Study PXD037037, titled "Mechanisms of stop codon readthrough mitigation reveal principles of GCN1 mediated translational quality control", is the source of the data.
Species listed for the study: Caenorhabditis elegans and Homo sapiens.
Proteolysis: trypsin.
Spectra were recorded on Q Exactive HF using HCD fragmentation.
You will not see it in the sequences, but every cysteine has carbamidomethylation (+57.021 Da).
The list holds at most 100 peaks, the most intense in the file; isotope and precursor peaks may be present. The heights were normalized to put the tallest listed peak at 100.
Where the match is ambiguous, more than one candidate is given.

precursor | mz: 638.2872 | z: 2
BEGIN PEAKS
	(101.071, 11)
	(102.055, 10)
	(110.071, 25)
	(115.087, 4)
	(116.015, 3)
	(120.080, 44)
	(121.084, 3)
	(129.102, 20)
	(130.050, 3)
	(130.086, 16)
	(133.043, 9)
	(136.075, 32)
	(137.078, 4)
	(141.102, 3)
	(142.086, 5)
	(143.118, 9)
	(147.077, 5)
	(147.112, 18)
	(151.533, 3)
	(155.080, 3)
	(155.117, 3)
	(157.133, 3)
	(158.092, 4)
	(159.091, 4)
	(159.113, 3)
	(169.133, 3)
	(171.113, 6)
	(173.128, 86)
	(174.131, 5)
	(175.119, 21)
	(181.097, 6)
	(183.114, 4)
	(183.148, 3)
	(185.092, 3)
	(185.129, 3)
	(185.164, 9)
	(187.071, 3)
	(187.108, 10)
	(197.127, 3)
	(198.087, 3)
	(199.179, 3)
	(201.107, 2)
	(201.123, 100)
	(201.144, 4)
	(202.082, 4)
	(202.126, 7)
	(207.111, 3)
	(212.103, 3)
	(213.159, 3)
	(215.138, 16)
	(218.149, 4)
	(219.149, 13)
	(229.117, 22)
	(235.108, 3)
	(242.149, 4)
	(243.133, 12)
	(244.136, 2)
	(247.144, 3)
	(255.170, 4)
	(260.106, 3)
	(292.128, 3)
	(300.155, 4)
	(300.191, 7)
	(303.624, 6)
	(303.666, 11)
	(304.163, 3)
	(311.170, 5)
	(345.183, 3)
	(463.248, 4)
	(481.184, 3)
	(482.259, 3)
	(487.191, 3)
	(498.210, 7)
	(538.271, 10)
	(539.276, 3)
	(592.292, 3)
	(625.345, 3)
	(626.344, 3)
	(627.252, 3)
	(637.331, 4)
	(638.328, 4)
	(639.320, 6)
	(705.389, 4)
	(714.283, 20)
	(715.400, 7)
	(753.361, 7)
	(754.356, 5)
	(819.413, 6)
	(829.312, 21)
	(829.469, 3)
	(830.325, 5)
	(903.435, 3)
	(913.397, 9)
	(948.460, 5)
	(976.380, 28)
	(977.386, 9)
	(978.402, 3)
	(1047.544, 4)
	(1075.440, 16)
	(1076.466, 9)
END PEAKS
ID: SIVFDSEYCR, 0.99
PTMs: only the fixed ones
Molecular formula: C55H82N14O19S
Precursor error: -0.2 ppm
Bond coverage: 7 of 9
From protein: Retrotransposon-derived protein PEG10 (PEG10, Q86TG7)
Location: 462-471
Neutral mass: 1274.560 Da
Stretches of unproven order: S1-I2, Y8-C9
Fragment annotation: {"102.055": "imm. E", "120.080": "imm. F", "121.084": "imm. F isotope", "133.043": "imm. C(cam)", "136.075": "imm. Y", "137.078": "imm. Y isotope", "158.092": "y1-NH3", "173.128": "a2", "174.131": "a2 isotope", "175.119": "y1", "183.114": "b2-H2O", "185.164": "internal IV-CO", "201.123": "b2", "202.126": "b2 isotope", "213.159": "internal IV", "219.149": "internal VF-CO", "247.144": "internal VF", "300.191": "b3", "481.184": "y3-NH3", "498.210": "y3", "627.252": "y4", "714.283": "y5", "829.312": "y6", "976.380": "y7", "977.386": "y7 isotope", "1075.440": "y8"}